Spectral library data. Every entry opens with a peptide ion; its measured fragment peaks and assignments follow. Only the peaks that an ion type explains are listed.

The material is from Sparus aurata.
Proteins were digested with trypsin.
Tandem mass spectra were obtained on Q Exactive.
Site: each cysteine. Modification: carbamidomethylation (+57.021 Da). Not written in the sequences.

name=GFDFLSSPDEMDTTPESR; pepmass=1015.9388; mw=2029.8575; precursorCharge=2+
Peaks
    175.118 <20> y1
    177.101 <13> a2
    185.090 <12> internal-SP
    201.122 <16> internal-LS
    205.095 <13> b2
    213.085 <10> internal-PD
    235.105 <10> internal-FD-CO
    262.149 <17> y2
    263.100 <13> internal-FD
    292.127 <9> a3
    300.116 <7> internal-SPD
    320.121 <49> b3
    376.184 <10> internal-DFL
    439.194 <13> a4
    467.190 <9> b4
    488.243 <30> y4
    580.272 <9> b5
    589.291 <8> y5
    682.778 <8> y12²⁺
    690.337 <22> y6
    936.404 <13> y8
    1065.447 <20> y9
    1277.522 <100> y11
    1364.554 <46> y12
    1451.583 <63> y13
    1564.668 <17> y14
END
Posterior probability: 99%